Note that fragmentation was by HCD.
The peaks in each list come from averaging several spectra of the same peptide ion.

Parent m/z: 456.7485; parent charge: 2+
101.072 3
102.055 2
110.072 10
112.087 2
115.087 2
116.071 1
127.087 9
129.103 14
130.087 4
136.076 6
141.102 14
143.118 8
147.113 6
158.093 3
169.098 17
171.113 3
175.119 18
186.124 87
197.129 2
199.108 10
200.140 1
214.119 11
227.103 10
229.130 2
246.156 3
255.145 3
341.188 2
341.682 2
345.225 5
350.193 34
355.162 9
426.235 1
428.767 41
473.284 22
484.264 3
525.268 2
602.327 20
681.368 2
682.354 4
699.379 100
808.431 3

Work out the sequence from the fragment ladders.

Precursor (2+) at m/z 456.7485: neutral mass 911.482 Da.

The y-ion series, read from the C-terminus, with a start of 19.018 (water plus a proton):
y1 175.119: +156.101 = R
y2 246.156: +71.037 = A
y3 345.225: +99.069 = V
y4 473.284: +128.059 = Q
y5 602.327: +129.043 = E
y6 699.379: +97.052 = P
The gap from the last y ion to the whole peptide (MH+) is 213.11, which corresponds to a mass that would fit G + R, or N + V

Reading, N- to C-terminus: (213.11 Da)PEQVAR (unresolved stretches are given as masses).

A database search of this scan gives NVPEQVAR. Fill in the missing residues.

- NV: calculated 213.111, observed 213.11
Whole peptide: calculated 911.482 Da, measured 911.482.

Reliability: 99%
Fragment matches: 175.119 -> y1, 246.156 -> y2, 345.225 -> y3, 473.284 -> y4, 602.327 -> y5, 699.379 -> y6, 350.193 -> y6^2+, 214.119 -> b2, 158.093 -> y1-NH3, 229.130 -> y2-NH3, 681.368 -> y6-H2O, 682.354 -> y6-NH3, 341.188 -> y6-H2O^2+, 341.682 -> y6-NH3^2+, 186.124 -> a2, 143.118 -> internal VA-CO, 171.113 -> internal VA, 197.129 -> internal VP, 199.108 -> internal PE-CO, 227.103 -> internal PE, 355.162 -> internal PEQ, 525.268 -> internal PEQVA, 101.072 -> imm. Q, 102.055 -> imm. E, 112.087 -> imm. R-NH3